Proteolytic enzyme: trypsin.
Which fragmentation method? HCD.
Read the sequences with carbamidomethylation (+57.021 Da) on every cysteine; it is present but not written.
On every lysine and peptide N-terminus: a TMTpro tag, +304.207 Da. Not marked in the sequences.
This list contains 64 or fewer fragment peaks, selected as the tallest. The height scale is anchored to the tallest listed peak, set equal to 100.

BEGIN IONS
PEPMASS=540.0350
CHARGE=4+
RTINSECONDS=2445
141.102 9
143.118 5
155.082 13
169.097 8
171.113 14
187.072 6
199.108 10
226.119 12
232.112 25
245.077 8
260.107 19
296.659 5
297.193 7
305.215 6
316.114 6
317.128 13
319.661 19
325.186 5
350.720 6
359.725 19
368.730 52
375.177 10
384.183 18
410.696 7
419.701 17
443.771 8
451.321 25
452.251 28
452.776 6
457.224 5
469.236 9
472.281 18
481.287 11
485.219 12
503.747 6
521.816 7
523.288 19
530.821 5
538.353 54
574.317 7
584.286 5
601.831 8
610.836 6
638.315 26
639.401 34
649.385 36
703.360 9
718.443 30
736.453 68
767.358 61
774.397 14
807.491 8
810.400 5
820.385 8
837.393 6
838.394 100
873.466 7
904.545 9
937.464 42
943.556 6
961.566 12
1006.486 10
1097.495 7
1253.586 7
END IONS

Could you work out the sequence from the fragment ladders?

In neutral form, the 4+ precursor at m/z 540.0350 has a mass of 2156.111 Da.

Start at 19.018 (water plus a proton) and follow the y series from the C-terminus:
y1 451.321: +432.303 = K(+304.21)
y2 538.353: +87.032 = S
y3 639.401: +101.048 = T
y4 736.453: +97.052 = P
y5 807.491: +71.038 = A
y6 904.545: +97.054 = P
y7 961.566: +57.021 = G
Spacing between the final y ion and MH+: 1195.55 = residues left unassigned

b ions read from the N-terminal end; the starting point is a proton (1.007):
b1 452.251: +451.244 = M(+15.99) with the terminal +304.21
b2 523.288: +71.037 = A
b3 638.315: +115.027 = D
b4 767.358: +129.043 = E
b5 838.394: +71.036 = A
b6 937.464: +99.070 = V
b7 1097.495: +160.031 = C(+57.02)
b ion 1253.586: +156.091 = a gap, perhaps R, or G + V

Given the precursor mass, the b ion at 1097.495 and the y ion at 961.566 break bonds that are 99.06 apart: V

So the match is M[Oxidation]ADEAVCVGPAPTSK, and its mass works out to 2156.110 Da.

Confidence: 99%
Marked peaks: 451.321 y1, 538.353 y2, 639.401 y3, 736.453 y4, 368.730 y4^2+, 807.491 y5, 904.545 y6, 452.776 y6^2+, 961.566 y7, 481.287 y7^2+, 530.821 y8^2+, 610.836 y9^2+, 452.251 b1, 523.288 b2, 638.315 b3, 767.358 b4, 838.394 b5, 937.464 b6, 1097.495 b7, 1253.586 b9, 718.443 y4-18, 359.725 y4-18^2+, 443.771 y6-18^2+, 943.556 y7-18, 472.281 y7-18^2+, 521.816 y8-18^2+, 601.831 y9-18^2+, 574.317 b3-64, 703.360 b4-64, 774.397 b5-64, 820.385 b5-18, 873.466 b6-64, 810.400 a5, 141.102 PA-28 internal, 143.118 AV-28 internal, 155.082 GP internal, 169.097 PA internal, 171.113 AV internal, 187.072 AD internal, 199.108 PT internal, 226.119 GPA internal, 232.112 VC-28 internal, 245.077 DE internal, 260.107 VC internal, 316.114 ADE internal, 317.128 CVG internal, 325.186 VGPA internal, 305.215 intact tag